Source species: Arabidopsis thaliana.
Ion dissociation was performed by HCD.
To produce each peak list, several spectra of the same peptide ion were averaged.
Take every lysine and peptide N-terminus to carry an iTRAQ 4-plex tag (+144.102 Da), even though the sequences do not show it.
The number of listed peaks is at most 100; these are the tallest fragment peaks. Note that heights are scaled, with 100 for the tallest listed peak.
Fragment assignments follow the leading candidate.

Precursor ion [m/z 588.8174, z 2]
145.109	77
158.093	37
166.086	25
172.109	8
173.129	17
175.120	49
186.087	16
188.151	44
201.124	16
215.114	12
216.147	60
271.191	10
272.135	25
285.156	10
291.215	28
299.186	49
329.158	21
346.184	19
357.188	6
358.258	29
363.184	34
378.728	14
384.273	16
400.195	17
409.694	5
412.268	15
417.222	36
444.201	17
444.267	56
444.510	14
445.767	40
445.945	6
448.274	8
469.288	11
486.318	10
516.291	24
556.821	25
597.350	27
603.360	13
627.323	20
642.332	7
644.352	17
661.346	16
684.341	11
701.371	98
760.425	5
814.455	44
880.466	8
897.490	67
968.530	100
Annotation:
701.371,y8
145.109,tag ion
897.490,y10-CH4SO
216.147,b1
175.120,y1
299.186,b2-CH4SO
188.151,a1
814.455,y9
158.093,y1-NH3
417.222,y5
363.184,b2
597.350,b5-CH4SO
556.821,prec-CH4SO++
272.135,y3-NH3
516.291,y6
329.158,y4-NH3
627.323,y7-NH3
346.184,y4
644.352,y7
400.195,y5-NH3
661.346,b5
186.087,GQ internal
412.268,b3-CH4SO
215.114,y2-NH3
469.288,b4-CH4SO
684.341,y8-NH3
285.156,GQV internal
448.274,a3
760.425,b6
Call: AM[Oxidation]IGQVAGGGR
Reliability: 99%
Alternative assignments: none in contention
Monoisotopic mass: 1175.6203 Da
Explained intensity: 67%
Residues the ladder does not order: none